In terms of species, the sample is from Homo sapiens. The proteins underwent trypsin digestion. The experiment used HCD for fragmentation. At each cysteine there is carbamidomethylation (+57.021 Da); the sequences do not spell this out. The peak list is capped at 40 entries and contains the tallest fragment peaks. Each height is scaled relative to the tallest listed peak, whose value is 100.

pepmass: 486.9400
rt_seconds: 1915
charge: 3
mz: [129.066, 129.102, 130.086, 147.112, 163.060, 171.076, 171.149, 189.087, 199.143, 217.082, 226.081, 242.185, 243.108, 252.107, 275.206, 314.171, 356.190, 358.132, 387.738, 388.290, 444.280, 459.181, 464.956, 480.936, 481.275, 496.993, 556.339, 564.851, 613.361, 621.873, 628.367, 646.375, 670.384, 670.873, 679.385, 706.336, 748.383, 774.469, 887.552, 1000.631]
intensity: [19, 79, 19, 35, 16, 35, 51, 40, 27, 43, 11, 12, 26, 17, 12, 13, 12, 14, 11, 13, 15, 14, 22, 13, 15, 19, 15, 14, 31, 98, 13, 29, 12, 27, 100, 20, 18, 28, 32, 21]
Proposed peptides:
1. TDNQILKEELKK [99%]
Formula: C63H111N17O22 | Calculated mass: 1457.8090 Da | Bond coverage: 10 of 11 | Protein: Coiled-coil domain-containing protein 110 (CCDC110, Q8TBZ0) | Precursor neutral mass: 1457.798 Da | Residues the ladder does not order: none
Annotation: y1-H2O (129.102); y1-NH3 (130.086); y1 (147.112); a2 (189.087); b2 (217.082); int LK (242.185); int NQ (243.108); y2 (275.206); int NQI (356.190); int DNQ (358.132); y6++ (387.738); y3 (388.290); y7++ (444.280); b4 (459.181); parent-H2O+++ (480.936); parent-H2O+++ M+1 (481.275); y9-NH3++ (556.339); y9++ (564.851); y10-NH3++ (613.361); y10++ (621.873); y5-H2O (628.367); y5 (646.375); y11-H2O++ (670.384); y11-NH3++ (670.873); y11++ (679.385); y6 (774.469); y7 (887.552); y8 (1000.631)